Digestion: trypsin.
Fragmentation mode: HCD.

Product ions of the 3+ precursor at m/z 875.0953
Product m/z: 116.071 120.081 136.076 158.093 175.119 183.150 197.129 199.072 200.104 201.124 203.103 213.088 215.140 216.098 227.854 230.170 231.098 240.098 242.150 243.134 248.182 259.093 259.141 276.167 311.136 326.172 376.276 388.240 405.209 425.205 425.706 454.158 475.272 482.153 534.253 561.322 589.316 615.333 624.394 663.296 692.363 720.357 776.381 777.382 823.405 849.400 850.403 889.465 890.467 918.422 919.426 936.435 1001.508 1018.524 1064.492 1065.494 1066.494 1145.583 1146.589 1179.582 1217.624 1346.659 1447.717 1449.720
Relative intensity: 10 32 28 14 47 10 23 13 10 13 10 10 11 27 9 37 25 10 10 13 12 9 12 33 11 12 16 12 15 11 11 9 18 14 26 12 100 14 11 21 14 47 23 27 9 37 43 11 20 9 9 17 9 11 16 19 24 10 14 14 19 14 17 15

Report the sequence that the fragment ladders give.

Converting the precursor at m/z 875.0953 (3+) to neutral mass gives 2622.264 Da.

Starting from water plus a proton (19.018), the y series reads from the C-terminus:
y1 175.119: +156.101 = R
y2 276.167: +101.048 = T
y3 405.209: +129.042 = E
y4 534.253: +129.044 = E
y5 663.296: +129.043 = E
y6 776.381: +113.085 = L/I
y7 889.465: +113.084 = L/I
y9 1145.583: +256.118 = tentatively Q + Q
Mass difference, last y ion to MH+: 1477.69 = residues not identified by this step

b series read N-terminus first; origin at a proton (1.007):
b2 388.240: +387.233 = perhaps A + S, or G + T, after taking off the terminal +229.16 (order unknown)
b3 475.272: +87.032 = S
b4 589.316: +114.044 = N
b5 720.357: +131.041 = M
b6 849.400: +129.043 = E
b7 936.435: +87.035 = S
b8 1064.492: +128.057 = Q

Across the two ladders, b 1064.492 to the complement of y 1145.583: 414.20 = residues not identified by this step

Partial sequence: <gap 387.233>SNMESQ<gap 414.20><gap 256.118>LLEEETR. Mass does not tell L from I, so L stands for either.

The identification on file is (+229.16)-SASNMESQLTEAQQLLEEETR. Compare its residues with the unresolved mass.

387.233 = (+229.16)-SA (calculated 387.232)
414.20 = LTEA (calculated 414.211)
256.118 = QQ (calculated 256.117)
The peptide's calculated mass is 2622.265 Da.

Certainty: 0.99
Peak annotations: b(4) = 589.32, b(5) = 720.36, y(1) = 175.12, b(6) = 849.40, intact tag = 230.17, y(2) = 276.17, int. SQ = 216.10, y(4) = 534.25, int. TE = 231.10, y(18)-NH3 2+ = 1066.49, int. LT-H2O = 197.13, y(6) = 776.38, y(5) = 663.30, b(8) 13C = 1065.49, b(3) = 475.27, b(7) = 936.44, b(8) = 1064.49, y(3) = 405.21, y(9) 13C = 1146.59, a(5) = 692.36, y(1)-NH3 = 158.09, int. LE = 243.13, a(4) = 561.32, y(2)-NH3 = 259.14, b(2) = 388.24, int. LT = 215.14, y(7) = 889.47, y(9) = 1145.58, int. QL = 242.15, int. TE-CO = 203.10, int. TE-H2O = 213.09, int. AQ = 200.10, b(7)-H2O 13C = 919.43, b(7)-H2O = 918.42, int. EE = 259.09